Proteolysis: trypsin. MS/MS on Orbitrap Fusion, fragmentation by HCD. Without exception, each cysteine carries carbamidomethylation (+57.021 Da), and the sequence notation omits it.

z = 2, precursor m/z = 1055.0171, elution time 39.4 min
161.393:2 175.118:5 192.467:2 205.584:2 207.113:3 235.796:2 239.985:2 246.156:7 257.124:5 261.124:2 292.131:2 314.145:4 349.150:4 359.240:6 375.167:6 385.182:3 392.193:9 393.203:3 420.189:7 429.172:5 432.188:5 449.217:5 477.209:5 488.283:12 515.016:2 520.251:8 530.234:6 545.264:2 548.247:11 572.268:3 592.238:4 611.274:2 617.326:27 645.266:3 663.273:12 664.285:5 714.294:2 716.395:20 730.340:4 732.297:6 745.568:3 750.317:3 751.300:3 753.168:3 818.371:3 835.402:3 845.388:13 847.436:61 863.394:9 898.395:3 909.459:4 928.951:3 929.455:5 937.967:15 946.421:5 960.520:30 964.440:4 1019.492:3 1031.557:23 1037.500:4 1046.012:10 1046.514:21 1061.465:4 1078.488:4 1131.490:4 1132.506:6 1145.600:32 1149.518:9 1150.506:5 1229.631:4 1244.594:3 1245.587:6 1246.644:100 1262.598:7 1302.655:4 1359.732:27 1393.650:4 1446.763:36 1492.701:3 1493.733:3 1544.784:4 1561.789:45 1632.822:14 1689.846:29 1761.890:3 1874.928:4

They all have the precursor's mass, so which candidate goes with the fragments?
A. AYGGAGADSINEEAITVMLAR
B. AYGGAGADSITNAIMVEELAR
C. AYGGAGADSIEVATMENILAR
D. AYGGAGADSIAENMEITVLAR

Selected: B, AYGGAGADSITNAIMVEELAR. Compare the matched b and y ions: 21 for A, 33 for B, 21 for C and 21 for D.

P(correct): 99%
Labelled peaks:
175.12	y1
246.16	y2
359.24	y3
488.28	y4
617.33	y5
716.40	y6
847.44	y7
960.52	y8
1031.56	y9
1145.60	y10
1246.64	y11
1359.73	y12
1446.76	y13
1561.79	y14
1632.82	y15
1689.85	y16
909.46	y18^2
1874.93	y19
937.97	y19^2
1019.49	y20^2
292.13	b3
349.15	b4
420.19	b5
477.21	b6
548.25	b7
663.27	b8
863.39	b10
964.44	b11
1078.49	b12
1149.52	b13
1262.60	b14
1393.65	b15
1492.70	b16
1229.63	y11-NH3
929.46	y19-NH3^2
530.23	b7-H2O
645.27	b8-H2O
732.30	b9-H2O
845.39	b10-H2O
946.42	b11-H2O
1061.47	b12-NH3
1244.59	b14-H2O
1245.59	b14-NH3
207.11	a2
392.19	a5
449.22	a6
520.25	a7
1046.01	precursor-H2O^2
1046.51	precursor-NH3^2
257.12	int GAGA